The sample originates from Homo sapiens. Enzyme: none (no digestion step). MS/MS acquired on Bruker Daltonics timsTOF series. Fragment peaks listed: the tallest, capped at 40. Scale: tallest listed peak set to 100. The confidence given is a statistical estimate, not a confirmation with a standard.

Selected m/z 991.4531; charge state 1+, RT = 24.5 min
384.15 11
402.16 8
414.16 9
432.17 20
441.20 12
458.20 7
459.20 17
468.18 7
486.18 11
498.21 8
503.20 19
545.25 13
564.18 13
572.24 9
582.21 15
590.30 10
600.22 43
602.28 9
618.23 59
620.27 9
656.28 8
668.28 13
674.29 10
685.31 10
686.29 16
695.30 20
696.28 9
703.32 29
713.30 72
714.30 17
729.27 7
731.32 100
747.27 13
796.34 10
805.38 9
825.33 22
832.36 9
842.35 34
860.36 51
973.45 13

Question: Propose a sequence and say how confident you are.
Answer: GESQTDIEI (99%)

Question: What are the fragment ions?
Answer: 384.15 -> b4-H2O, 402.16 -> b4, 432.17 -> internal SQTD, 459.20 -> internal TDIE, 486.18 -> b5-NH3, 503.20 -> b5, 590.30 -> y5, 600.22 -> b6-H2O, 618.23 -> b6, 703.32 -> a7, 713.30 -> b7-H2O, 714.30 -> b7-NH3, 731.32 -> b7, 805.38 -> y7, 832.36 -> a8, 842.35 -> b8-H2O, 860.36 -> b8, 973.45 -> parent-H2O